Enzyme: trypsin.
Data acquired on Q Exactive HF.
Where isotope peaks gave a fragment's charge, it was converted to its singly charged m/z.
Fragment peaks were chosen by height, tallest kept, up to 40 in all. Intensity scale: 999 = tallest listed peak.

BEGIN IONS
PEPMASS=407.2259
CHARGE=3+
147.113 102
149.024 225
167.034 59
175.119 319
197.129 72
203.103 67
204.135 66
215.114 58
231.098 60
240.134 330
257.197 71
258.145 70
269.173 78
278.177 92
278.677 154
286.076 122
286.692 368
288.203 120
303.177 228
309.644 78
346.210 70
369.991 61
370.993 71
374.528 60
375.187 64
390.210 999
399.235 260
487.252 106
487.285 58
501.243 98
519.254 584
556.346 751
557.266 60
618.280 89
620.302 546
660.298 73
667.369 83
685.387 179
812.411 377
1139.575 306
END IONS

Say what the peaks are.
y1: 175.119
y3: 303.177
y4: 390.210
y5: 519.254
y6: 620.302
b2: 257.197
b4: 487.285
y2-NH3: 215.114
y5-H2O: 501.243

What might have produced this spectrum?
KKETITESAGR (confidence 99%)

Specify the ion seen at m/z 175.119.
The signal at m/z 175.119 is annotated y1: the last residue (R), charge 1+.

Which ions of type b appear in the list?
b2 and b4.

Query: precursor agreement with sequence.
The error is -0.8 ppm relative to the theoretical m/z of 407.2262.